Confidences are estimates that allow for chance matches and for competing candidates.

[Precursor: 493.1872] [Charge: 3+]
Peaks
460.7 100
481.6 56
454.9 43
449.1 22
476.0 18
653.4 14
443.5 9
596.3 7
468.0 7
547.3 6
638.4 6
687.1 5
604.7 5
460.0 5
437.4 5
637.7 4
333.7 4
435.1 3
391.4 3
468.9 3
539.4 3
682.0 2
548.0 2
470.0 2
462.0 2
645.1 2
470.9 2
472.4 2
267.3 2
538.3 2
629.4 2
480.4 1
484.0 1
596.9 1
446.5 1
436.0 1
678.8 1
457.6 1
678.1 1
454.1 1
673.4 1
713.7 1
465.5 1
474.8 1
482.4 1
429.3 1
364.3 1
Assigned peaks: y5(2+) 333.7, y6(2+) 391.4, y11-18(3+) 449.1, y11(3+) 454.9, p-98(3+) 460.7, y8(2+) 539.4, y9-98(2+) 547.3, y9(2+) 596.3, y10(2+) 653.4, y11(2+) 682.0
Proposed sequence: DGNNS[Phospho]EDDEFKK
Match confidence: very strong
PTMs: phosphorylation on S5
Formula: C56H85N16O29P
Monoisotopic mass: 1476.5406 Da
Cleavages seen: 6 of 11
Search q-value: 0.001
Observed mass: 1476.540 Da

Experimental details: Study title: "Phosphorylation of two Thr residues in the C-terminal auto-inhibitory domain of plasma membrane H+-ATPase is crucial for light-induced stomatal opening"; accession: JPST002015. Sampled organism(s): Arabidopsis thaliana. Sample conditions: material: guard cell protoplasts; extract: phosphopeptides (HAMMOC enrichment). Digestion: trypsin. Measurements were performed with LTQ Orbitrap as the instrument. Expect fragment mass errors of up to 0.5 m/z.